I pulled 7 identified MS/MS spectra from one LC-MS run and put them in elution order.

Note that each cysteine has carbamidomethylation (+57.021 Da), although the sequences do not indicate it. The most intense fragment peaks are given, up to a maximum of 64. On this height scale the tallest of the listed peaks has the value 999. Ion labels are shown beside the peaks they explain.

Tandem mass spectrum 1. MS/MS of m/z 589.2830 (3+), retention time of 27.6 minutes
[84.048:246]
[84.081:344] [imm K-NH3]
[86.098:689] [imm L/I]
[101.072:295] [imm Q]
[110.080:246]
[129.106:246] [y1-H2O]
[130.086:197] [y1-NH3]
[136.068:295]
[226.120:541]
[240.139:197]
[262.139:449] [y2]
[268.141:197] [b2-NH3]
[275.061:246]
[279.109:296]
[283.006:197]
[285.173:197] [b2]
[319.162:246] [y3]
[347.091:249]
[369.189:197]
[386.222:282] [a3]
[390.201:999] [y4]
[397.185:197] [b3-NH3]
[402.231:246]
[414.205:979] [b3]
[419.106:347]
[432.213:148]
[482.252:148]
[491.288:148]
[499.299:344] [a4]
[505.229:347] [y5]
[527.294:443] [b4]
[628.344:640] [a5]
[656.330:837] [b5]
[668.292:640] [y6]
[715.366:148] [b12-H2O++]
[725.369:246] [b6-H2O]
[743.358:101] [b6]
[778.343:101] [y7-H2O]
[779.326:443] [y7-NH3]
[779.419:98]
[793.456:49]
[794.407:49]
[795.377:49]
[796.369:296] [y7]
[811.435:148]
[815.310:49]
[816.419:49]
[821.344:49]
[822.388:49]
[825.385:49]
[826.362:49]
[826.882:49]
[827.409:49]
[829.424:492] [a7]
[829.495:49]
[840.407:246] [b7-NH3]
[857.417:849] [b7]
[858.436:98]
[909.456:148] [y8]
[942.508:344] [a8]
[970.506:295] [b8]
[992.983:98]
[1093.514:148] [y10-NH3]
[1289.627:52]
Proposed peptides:
* RQEIESNLQYDAGDK	0.99

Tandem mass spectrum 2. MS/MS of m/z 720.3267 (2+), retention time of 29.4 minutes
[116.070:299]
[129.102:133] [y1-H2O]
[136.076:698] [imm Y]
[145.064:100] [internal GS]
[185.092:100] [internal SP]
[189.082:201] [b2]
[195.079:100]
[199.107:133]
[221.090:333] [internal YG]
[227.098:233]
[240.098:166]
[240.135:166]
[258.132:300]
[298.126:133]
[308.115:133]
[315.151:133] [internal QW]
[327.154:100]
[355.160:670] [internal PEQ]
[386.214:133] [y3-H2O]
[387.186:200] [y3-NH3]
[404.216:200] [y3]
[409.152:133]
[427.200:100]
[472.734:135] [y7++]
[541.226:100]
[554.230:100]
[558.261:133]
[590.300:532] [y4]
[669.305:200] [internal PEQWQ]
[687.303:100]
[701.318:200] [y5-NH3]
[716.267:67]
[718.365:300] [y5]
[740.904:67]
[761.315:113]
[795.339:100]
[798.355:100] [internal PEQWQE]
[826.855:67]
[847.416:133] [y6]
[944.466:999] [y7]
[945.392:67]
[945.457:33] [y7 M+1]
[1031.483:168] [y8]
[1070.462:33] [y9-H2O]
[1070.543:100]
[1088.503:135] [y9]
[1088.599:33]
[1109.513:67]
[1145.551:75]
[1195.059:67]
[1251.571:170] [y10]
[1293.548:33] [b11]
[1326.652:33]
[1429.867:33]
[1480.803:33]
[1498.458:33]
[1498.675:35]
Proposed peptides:
* STYGSPEQWQEK	0.99

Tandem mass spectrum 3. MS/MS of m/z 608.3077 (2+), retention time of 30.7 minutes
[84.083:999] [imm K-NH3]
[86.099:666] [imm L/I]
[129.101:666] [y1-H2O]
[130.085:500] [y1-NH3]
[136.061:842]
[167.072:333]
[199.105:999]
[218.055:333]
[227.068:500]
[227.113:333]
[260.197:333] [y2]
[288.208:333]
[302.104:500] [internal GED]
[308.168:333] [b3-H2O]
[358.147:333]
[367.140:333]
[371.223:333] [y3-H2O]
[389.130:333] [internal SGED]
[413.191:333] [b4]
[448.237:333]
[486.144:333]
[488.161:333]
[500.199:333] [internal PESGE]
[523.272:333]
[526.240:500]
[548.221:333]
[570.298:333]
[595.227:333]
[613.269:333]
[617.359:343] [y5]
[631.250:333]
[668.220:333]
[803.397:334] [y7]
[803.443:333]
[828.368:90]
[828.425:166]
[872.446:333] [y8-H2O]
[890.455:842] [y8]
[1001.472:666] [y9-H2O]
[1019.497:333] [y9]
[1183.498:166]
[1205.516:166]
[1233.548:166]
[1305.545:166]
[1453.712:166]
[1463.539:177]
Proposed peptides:
* VPESGEDLELK	0.99

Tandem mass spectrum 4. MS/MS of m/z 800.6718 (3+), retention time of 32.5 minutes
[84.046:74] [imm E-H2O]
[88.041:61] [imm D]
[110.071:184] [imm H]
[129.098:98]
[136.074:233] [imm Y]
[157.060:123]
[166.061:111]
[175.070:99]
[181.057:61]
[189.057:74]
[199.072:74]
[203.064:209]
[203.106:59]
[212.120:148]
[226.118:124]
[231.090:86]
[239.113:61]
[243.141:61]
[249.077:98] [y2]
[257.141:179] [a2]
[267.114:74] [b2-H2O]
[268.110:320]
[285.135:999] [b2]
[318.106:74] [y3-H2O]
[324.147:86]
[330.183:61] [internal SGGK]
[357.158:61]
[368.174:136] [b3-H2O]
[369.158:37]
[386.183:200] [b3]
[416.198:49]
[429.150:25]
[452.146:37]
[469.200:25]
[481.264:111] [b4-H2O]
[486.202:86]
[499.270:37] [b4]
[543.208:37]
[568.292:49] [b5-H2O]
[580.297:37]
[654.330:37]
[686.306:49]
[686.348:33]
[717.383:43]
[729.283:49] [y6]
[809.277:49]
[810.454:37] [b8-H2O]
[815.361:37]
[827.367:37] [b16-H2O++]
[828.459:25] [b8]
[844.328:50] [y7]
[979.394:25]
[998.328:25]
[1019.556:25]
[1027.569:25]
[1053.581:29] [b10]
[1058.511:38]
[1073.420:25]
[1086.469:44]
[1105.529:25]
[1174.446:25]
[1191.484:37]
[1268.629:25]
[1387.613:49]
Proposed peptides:
* FHTLSGGKPQMEGADDYTESDD	0.90

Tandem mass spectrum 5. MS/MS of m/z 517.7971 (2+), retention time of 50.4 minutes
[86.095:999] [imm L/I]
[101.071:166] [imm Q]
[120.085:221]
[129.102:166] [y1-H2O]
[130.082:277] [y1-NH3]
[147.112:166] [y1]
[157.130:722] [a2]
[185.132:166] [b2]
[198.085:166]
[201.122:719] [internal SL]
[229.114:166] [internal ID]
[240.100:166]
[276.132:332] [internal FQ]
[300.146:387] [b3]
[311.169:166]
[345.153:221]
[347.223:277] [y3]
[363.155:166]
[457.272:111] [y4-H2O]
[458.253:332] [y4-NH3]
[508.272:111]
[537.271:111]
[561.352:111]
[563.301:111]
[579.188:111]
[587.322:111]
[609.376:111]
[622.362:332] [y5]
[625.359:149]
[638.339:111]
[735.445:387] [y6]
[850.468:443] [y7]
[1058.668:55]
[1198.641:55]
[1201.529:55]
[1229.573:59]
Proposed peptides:
* AIDIFQSLK	0.99

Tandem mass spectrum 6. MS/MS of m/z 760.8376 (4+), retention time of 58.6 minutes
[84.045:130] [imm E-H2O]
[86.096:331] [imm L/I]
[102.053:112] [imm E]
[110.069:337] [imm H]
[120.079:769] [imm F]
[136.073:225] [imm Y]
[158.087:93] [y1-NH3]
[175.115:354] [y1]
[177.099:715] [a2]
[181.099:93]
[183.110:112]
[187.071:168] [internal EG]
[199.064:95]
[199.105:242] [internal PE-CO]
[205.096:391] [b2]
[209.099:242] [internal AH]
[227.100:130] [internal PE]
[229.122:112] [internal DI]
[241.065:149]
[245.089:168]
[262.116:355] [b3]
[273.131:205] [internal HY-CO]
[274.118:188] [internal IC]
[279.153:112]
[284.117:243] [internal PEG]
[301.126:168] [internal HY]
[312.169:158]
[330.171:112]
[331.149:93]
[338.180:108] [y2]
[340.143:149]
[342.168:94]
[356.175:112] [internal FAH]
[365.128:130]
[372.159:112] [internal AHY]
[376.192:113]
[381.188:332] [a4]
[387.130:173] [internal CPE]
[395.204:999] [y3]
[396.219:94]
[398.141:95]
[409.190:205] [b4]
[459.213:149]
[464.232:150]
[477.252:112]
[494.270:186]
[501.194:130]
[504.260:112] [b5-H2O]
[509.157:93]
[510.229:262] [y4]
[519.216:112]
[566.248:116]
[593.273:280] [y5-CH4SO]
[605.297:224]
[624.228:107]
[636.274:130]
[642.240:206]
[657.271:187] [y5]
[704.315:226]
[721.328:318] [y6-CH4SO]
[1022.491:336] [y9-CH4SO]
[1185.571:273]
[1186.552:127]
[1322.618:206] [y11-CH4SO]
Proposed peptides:
* GFGFICPEGGGEDIFAHYSTIQM(+15.99)DGYR	0.90

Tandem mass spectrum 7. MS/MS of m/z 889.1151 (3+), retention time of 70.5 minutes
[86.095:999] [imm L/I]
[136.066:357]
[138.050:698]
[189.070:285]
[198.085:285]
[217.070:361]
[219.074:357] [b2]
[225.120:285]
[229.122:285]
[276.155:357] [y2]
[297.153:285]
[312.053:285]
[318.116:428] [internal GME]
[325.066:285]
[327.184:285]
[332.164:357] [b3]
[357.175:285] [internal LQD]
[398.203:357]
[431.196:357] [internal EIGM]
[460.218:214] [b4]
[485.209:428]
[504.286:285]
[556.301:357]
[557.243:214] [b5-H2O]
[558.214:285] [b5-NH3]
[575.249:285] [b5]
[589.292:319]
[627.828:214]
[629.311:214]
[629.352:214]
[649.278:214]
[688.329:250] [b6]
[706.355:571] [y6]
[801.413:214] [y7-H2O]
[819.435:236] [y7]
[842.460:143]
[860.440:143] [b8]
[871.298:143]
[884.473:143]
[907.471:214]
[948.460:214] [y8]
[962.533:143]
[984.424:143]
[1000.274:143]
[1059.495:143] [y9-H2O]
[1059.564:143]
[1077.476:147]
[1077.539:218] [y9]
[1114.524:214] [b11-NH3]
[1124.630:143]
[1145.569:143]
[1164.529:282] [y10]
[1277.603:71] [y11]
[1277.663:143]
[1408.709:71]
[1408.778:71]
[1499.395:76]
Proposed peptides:
* AM(+15.99)LQDIATLTGGTVISEEIGMELEK	0.99

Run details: Protein cleavage by trypsin.